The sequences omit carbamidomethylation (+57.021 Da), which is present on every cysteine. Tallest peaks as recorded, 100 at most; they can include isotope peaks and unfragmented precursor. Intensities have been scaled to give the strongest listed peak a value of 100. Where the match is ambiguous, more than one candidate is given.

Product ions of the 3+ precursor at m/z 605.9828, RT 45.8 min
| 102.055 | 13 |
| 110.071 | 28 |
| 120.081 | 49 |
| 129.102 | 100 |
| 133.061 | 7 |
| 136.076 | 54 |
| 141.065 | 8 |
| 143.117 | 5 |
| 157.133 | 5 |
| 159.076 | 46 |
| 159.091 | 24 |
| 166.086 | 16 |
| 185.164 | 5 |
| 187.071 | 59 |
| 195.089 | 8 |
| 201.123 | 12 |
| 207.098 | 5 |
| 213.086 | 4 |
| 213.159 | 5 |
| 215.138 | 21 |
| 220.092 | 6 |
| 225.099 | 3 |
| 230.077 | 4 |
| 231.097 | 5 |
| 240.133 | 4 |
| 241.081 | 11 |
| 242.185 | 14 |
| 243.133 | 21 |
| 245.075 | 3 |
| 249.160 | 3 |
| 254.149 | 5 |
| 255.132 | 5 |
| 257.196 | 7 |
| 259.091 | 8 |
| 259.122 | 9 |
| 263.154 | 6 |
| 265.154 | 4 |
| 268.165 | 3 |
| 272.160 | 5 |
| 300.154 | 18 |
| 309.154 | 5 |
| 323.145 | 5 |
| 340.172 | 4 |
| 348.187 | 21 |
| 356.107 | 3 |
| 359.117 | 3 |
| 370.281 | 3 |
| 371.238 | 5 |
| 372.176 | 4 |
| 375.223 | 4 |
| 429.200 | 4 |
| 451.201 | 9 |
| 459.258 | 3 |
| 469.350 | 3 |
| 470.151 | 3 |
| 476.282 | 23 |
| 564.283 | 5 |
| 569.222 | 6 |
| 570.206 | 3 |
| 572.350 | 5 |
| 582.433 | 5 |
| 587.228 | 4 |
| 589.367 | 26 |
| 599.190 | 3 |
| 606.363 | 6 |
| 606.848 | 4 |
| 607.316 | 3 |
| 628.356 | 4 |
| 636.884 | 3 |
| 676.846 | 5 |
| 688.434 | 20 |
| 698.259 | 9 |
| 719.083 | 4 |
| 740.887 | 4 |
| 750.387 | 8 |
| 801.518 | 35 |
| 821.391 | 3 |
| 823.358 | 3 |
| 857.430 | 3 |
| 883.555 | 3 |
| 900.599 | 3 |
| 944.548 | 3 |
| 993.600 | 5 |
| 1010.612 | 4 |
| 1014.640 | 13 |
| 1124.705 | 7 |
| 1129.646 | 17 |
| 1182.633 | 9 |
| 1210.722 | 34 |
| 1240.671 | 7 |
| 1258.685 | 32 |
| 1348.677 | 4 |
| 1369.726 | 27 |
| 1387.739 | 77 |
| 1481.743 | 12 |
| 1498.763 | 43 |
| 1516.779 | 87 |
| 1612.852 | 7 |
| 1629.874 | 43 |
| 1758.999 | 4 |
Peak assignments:
  133.061 y1 +N
  220.092 y2 +S
  348.187 y3 +K
  476.282 y4 +K
  589.367 y5 +L
  688.434 y6 +V
  801.518 y7 +L
  1129.646 y10 +DNV
  1258.685 y11 +E
  1387.739 y12 +E
  1516.779 y13 +E
  1629.874 y14 +L
  187.071 b2 +DA
  300.154 b3 +L
  429.200 b4 +E
  166.086 y3-NH3++
  459.258 y4-NH3
  883.555 y8-NH3
  1369.726 y12-H2O
  1498.763 y13-H2O
  750.387 y13-NH3++
  1612.852 y14-NH3
  159.076 a2
  272.160 a3
  185.164 internal VL-CO
  213.159 internal VL
  215.138 internal LE-CO
  230.077 internal DN
  231.097 internal EE-CO
  241.081 internal EE-H2O
  242.185 internal LK
  243.133 internal LE
  245.075 internal ED
  257.196 internal KK
  259.091 internal EE
  359.117 internal EDN
  370.281 internal LKK
  372.176 internal LEE
  469.350 internal VLKK
  102.055 imm E
Peptide: DALEEEDNVLVLKKSN
Confidence: 99%
Alternatives: none close
Modifications: none; Chemical formula: C77H130N20O30; Error: +0.2 ppm; Bond coverage: 12 of 15; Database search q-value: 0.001; Protein match: Protein disulfide-isomerase (P4hb, P09103); Location: 20-35; Species: Mus musculus; Observed mass: 1814.927 Da; Residues the ladder does not order: D1-A2, D7-V9

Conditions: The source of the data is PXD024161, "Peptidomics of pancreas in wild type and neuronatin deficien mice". Sample source (organism): Mus musculus. Sample details: material: pancreas; extract: peptides, guanidine HCl extraction and solid phase extraction, reduced and alkylated. Take into account that no protease digestion was applied to these peptides. Mass spectrometer used: Q Exactive.